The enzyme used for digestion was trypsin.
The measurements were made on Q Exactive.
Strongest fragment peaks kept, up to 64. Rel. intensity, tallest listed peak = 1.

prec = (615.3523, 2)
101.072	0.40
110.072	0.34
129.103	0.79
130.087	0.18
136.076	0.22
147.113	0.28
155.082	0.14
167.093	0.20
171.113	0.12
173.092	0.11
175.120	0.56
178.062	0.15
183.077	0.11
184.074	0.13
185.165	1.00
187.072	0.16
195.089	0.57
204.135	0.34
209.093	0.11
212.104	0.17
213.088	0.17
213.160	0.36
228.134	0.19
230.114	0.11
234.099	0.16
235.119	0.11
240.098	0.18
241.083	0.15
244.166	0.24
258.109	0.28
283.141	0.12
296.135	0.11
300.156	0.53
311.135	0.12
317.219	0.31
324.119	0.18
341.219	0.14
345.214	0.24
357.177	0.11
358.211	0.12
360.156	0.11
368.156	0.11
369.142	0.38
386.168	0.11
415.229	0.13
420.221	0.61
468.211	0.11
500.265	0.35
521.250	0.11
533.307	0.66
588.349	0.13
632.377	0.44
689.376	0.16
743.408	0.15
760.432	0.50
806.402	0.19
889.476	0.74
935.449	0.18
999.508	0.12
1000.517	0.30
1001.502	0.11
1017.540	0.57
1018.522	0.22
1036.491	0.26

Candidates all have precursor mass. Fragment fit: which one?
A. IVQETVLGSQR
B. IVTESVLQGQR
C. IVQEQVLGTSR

Candidate C.

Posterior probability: 0.90
Peak labels: 175.120 [y1 +R], 420.221 [y4 +GTS], 533.307 [y5 +L], 632.377 [y6 +V], 760.432 [y7 +Q], 889.476 [y8 +E], 1017.540 [y9 +Q], 213.160 [b2 +IV], 341.219 [b3 +Q], 743.408 [y7-NH3], 1000.517 [y9-NH3], 500.265 [y9-H2O++], 185.165 [a2], 357.177 [int. VQE], 368.156 [int. QEQ-H2O], 386.168 [int. QEQ], 101.072 [Imm-Q]